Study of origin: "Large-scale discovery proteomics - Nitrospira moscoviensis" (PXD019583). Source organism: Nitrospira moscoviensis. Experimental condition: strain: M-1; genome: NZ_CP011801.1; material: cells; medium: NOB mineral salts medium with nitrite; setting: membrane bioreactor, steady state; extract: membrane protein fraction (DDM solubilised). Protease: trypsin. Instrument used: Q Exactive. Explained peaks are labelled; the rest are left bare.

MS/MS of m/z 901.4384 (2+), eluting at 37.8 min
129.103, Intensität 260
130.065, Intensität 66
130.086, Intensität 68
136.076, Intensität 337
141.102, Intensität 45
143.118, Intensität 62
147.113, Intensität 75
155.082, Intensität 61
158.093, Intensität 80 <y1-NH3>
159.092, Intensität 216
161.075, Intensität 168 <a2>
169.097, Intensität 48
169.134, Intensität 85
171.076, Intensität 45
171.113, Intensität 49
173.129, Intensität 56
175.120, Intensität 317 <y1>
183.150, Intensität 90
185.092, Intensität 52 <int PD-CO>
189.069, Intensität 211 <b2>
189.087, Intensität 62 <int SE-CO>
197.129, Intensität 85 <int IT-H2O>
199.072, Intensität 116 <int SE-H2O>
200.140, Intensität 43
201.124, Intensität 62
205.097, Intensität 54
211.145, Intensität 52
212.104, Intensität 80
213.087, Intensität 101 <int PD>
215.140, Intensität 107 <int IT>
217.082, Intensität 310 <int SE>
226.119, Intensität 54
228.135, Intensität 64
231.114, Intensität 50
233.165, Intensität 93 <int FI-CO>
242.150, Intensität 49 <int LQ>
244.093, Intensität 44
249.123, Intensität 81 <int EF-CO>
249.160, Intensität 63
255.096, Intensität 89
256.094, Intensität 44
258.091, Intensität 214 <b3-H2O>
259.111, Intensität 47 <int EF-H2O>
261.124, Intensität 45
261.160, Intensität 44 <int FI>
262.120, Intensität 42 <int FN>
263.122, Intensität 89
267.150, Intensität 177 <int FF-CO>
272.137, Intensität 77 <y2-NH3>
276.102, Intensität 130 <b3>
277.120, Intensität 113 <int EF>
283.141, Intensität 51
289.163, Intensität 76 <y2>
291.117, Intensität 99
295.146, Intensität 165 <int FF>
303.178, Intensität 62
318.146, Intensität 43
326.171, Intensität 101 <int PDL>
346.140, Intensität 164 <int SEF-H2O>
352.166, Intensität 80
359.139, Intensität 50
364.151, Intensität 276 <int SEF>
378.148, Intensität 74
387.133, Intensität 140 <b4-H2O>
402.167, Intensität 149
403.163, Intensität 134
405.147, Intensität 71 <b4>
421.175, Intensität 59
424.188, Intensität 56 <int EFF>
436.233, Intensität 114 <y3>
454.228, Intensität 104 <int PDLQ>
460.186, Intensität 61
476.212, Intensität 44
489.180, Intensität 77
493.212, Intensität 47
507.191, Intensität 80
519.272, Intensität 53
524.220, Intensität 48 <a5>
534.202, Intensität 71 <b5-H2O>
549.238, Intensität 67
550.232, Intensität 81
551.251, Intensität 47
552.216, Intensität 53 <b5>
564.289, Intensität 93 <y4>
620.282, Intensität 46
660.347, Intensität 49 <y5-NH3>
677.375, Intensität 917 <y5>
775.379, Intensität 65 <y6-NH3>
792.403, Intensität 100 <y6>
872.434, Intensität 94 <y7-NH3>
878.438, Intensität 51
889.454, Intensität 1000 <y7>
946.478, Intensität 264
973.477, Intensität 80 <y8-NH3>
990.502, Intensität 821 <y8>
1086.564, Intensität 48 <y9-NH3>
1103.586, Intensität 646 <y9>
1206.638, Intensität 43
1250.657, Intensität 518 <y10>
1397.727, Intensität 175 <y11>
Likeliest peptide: GMSEFFITPDLQFNR
Reliability: 0.99
Molecular formula: C82H120N20O24S; Precursor error: +6.5 ppm; Explained intensity: 68%; Species: Nitrospira moscoviensis